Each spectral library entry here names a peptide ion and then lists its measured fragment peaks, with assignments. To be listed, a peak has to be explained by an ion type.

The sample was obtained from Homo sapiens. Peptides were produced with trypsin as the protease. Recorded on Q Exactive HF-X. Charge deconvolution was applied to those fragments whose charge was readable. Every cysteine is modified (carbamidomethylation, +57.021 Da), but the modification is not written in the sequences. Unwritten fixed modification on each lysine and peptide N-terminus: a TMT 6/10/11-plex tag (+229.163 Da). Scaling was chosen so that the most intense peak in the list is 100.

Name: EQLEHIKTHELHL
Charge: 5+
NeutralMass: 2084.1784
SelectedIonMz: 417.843
Mz: [101.07,102.06,110.07,132.10,221.10,230.17,239.11,249.10,251.15,267.11,269.16,331.22,359.21,362.18,380.19,459.28,469.26,470.25,471.35,487.27,544.83,572.36,583.33,600.36,668.90,712.37,725.42,729.40,866.46,1703.95]
i: [2,11,100,7,5,31,3,9,7,6,13,6,23,3,6,6,2,2,2,19,2,2,3,4,2,3,2,8,5,5]
ann: ["imm(Q)","imm(E)","imm(H)","y1","int(TH-H2O)","intact tag","int(TH)","int(EH-H2O)","y2-H2O","int(EH)","y2","a1","b1","int(LEH-H2O)","int(LEH)","a2","b2-H2O","b2-NH3","int(IK)","b2","y7-H2O^2+","a3","b3-NH3","b3","b7^2+","b4-NH3","int(KTHE)","b4","b5","b10"]
Confidence: very strong, 99%

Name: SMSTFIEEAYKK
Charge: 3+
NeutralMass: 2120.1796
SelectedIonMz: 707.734
Mz: [102.06,104.05,120.08,136.08,230.17,289.21,317.20,376.28,448.24,535.28,618.32,636.32,733.54,755.40,783.39,896.48,896.60,967.64,1025.52,1096.68,1154.56,1225.60,1225.72,1338.80,1485.88,1673.96,2121.19]
i: [7,4,23,15,100,5,15,32,8,8,5,12,7,6,19,10,9,17,8,12,7,5,11,7,5,5,63]
ann: ["imm(E)","imm(M)","imm(F)","imm(Y)","intact tag","a1","b1","y1","b2","b3","b4-H2O","b4","y2","a5","b5","b6","y3","y4","b7","y5","b8","b9","y6","y7","y8","y10","precursor"]
Confidence: very strong, 99%

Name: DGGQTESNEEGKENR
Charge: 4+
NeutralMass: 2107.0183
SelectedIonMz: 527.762
Mz: [101.07,102.06,112.09,158.09,175.12,202.08,230.17,272.14,289.16,345.20,400.19,402.22,431.25,459.24,536.78,545.79,559.30,587.30,670.34,688.35,701.84,761.37,832.49,961.53,1204.62,1274.62,1291.65,1420.69]
i: [12,24,6,7,29,5,32,5,23,12,5,18,15,89,6,22,17,50,11,9,11,13,39,28,46,18,100,28]
ann: ["imm(Q)","imm(E)","imm(R-NH3)","y1-NH3","y1","int(SN)","intact tag","y2-NH3","y2","b1","y3-H2O","b2","a3","b3","y7-H2O^2+","y7^2+","a4","b4","b5-H2O","b5","y10-H2O^2+","y11^2+","y5","y6","y8","y9-NH3","y9","y10"]
Confidence: very strong, 99%